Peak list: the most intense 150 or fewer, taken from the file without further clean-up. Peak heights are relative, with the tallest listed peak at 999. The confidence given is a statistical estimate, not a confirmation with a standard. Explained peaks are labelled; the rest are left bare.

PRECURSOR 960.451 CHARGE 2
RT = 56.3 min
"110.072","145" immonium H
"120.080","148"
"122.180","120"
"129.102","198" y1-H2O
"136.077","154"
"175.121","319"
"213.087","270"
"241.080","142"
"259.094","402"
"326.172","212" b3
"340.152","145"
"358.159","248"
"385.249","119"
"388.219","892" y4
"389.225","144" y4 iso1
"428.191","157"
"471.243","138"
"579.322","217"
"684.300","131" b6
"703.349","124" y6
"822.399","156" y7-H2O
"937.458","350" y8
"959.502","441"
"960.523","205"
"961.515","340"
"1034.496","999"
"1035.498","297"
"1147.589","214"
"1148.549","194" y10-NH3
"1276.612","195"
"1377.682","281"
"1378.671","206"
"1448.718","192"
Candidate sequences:
1. LPDGWDADLPHWEPGSK | 90%
Molecular formula: C88H122N22O27
Explained intensity: 30%
Bonds covered: 5 of 16
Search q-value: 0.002
Protein: Transketolase (tkt, P9WG25)
Probably mixed in: EEVLATELPDQDVFASR/2 at m/z 959.97, with y1 175.121, b2 259.094, b3 358.159, b4 471.243, y5 579.322, y9 1034.496, y11 1276.612

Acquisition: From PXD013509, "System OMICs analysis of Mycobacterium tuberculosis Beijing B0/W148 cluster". Sample origin: Mycobacterium tuberculosis. Experimental condition: material: cells; medium: Middlebrook 7H9 with OADC; extract: whole-cell lysate, in-gel trypsin digest. Digested with trypsin. Acquisition was done on Q Exactive.